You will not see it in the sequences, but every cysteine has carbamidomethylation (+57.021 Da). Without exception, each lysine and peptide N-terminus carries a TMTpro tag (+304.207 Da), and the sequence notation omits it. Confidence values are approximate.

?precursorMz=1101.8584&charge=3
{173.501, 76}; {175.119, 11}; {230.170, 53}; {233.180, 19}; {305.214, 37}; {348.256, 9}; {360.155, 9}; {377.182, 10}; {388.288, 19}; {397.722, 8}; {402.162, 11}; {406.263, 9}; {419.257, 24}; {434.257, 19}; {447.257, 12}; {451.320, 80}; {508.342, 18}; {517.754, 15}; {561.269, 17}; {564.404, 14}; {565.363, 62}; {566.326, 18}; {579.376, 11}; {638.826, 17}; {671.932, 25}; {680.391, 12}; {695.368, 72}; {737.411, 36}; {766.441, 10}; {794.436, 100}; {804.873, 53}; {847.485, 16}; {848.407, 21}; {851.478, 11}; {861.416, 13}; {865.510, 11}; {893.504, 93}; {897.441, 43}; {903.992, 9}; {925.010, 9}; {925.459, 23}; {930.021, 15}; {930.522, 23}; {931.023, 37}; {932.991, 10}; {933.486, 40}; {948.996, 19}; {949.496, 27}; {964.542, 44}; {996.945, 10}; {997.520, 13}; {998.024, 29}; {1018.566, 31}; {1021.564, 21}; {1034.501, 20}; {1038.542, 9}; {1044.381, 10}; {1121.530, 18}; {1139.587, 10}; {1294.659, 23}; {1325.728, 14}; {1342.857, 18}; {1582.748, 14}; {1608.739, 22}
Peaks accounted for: 305.21 [tag ion] | 360.16 [int(PFD)] | 402.16 [int(TGDQ)] | 419.26 [b1] | 451.32 [y1] | 508.34 [y2] | 517.75 [y7++] | 561.27 [y8++] | 565.36 [y3] | 566.33 [b2] | 680.39 [y4] | 695.37 [b3] | 737.41 [y5] | 766.44 [a4] | 794.44 [b4] | 804.87 [y12++] | 861.42 [y13++] | 865.51 [a5] | 893.50 [b5] | 897.44 [y6] | 964.54 [b6] | 996.95 [y15-NH3++] | 1021.56 [b7] | 1034.50 [y7] | 1121.53 [y8] | 1294.66 [b10] | 1582.75 [b12] | 1608.74 [y12]
Proposed sequence: NFEVVAGTGDQCLPFDQSHCGDGGK
Posterior probability: 99%
Not ruled out: n/a
Mods: only the fixed ones
Monoisotopic mass: 3302.5582 Da
Precursor error: -1.4 ppm
Share of listed intensity explained: 56%
Bond coverage: 18 of 24
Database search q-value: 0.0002
Organism: Rattus norvegicus
Measured neutral mass: 3302.553 Da
Order taken from the database: T8-D10, Q11-C12, P14-Q17

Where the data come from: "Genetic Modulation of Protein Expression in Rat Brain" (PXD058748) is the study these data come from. Species: Rattus norvegicus. The sample: material: whole brain. Protein digestion was performed with trypsin. Run on Orbitrap Fusion, fragmented with HCD.